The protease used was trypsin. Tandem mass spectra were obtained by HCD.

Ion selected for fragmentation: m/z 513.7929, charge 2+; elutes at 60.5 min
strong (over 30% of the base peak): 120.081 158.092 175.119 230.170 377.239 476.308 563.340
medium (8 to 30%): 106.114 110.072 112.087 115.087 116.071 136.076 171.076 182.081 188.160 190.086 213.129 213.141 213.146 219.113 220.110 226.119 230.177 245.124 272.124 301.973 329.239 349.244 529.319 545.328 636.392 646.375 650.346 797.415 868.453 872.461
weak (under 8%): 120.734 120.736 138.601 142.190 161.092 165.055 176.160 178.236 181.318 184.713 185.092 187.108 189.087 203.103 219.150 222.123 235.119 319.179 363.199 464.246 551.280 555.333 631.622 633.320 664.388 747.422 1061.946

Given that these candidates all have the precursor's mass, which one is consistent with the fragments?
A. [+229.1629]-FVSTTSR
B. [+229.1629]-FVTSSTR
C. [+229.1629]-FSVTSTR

Best fit: A
Matching the b and y ions to the spectrum gives 9 for A, 7 for B and 7 for C.

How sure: confident, 99%
Peak annotations: y1 175.119 | y3 363.199 | y4 464.246 | y5 551.280 | y6 650.346 | b1 377.239 | b2 476.308 | b3 563.340 | b4 664.388 | y1-NH3 158.092 | y2-NH3 245.124 | y6-NH3 633.320 | b3-H2O 545.328 | b4-H2O 646.375 | b5-H2O 747.422 | a1 349.244 | a4 636.392 | immonium R-NH3 112.087 | immonium F 120.081 | intact tag 230.170